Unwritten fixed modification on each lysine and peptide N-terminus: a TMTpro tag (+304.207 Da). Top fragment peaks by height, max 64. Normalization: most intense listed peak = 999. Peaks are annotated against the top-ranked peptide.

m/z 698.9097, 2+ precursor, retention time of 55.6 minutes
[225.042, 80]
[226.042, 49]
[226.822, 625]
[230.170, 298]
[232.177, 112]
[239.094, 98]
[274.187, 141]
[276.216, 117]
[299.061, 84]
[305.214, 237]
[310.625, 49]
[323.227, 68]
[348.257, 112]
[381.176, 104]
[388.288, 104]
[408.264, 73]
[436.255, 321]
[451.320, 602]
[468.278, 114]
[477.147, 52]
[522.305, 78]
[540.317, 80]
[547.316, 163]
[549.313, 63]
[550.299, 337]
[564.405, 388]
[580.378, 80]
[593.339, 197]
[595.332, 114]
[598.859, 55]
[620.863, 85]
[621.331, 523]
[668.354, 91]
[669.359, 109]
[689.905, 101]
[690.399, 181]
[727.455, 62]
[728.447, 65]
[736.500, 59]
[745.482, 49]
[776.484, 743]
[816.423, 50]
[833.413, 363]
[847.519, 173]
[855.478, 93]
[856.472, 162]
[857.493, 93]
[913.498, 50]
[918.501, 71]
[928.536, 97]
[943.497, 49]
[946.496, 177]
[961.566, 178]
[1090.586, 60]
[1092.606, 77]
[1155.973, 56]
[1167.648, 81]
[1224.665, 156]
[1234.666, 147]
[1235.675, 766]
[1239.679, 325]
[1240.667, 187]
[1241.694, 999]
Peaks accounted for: whole tag (305.21) | a1 (408.26) | b1 (436.26) | y1 (451.32) | a2 (522.31) | b2 (550.30) | y2 (564.41) | a3 (593.34) | b3 (621.33) | parent-H2O^2 (689.91) | parent-NH3^2 (690.40) | y4 (776.48) | b5 (833.41) | y5 (847.52) | a6 (918.50) | b6 (946.50) | y6 (961.57)
Putative IDs:
1. MNAPDIK [high]
Mods: only the fixed ones
Chemical formula: C49[13C]14H107N11[15N]4O17S
Monoisotopic mass: 1395.8041 Da
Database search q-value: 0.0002
Precursor neutral mass: 1395.805 Da
Residues whose order the peaks leave open: P4-D5

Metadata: Enzyme used for proteolysis: trypsin. Mass spectrometer: Orbitrap Fusion Lumos.